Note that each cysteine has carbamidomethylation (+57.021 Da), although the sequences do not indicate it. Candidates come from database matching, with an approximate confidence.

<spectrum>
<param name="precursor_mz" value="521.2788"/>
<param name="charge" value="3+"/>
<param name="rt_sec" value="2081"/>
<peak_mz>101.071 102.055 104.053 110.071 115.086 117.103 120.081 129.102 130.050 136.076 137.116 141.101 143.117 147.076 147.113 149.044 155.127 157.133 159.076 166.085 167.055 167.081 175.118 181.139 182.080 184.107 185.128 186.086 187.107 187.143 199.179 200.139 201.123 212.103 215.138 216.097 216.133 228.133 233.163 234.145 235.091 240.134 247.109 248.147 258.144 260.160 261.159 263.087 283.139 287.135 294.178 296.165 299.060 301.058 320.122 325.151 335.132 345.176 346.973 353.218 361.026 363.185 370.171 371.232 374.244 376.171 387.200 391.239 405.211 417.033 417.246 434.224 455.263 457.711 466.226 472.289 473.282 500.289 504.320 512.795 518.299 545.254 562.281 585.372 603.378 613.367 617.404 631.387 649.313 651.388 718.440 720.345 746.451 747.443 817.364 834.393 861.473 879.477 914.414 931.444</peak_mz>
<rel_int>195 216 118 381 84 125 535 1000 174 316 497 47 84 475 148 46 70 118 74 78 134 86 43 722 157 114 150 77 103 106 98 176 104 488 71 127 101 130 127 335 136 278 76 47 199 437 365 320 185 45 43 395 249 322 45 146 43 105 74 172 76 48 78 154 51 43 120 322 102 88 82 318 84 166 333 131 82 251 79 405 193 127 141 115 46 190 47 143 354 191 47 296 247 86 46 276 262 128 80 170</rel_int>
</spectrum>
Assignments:
147.113  y1 +K
234.145  y2 +S
363.185  y3 +E
434.224  y4 +A
562.281  y5 +Q
649.313  y6 +S
720.345  y7 +A
834.393  y8 +N
931.444  y9 +P
466.226  y9^2
258.144  b2 +EK
405.211  b3 +F
518.299  b4 +L
631.387  b5 +I
129.102  y1-H2O
216.133  y2-H2O
345.176  y3-H2O
545.254  y5-NH3
817.364  y8-NH3
914.414  y9-NH3
457.711  y9-NH3^2
240.134  b2-H2O
387.200  b3-H2O
500.289  b4-H2O
613.367  b5-H2O
102.055  a1
283.139  int(PNA)
287.135  int(ASQ)
370.171  int(PNAS)
374.244  int(FLI)
101.071  imm(Q)
120.081  imm(F)
Peptide: EKFLIPNASQAESK [99%]
Modifications: none; Formula: C69H112N18O23; Precursor mass error: -0.1 ppm; Bonds covered: 12 of 13; From protein: 14-3-3 protein zeta/delta (YWHAZ, P63104); Protein positions: 102-115; Protein's organism: Homo sapiens; Neutral mass: 1560.815 Da; Order not shown by the fragments: E1-K2

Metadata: Species of origin: Homo sapiens. Sample conditions: material: cell lysate; method: SILAC, Q Exactive; silac pair: MCF-10A vs MCF-7. Which fragmentation method? HCD.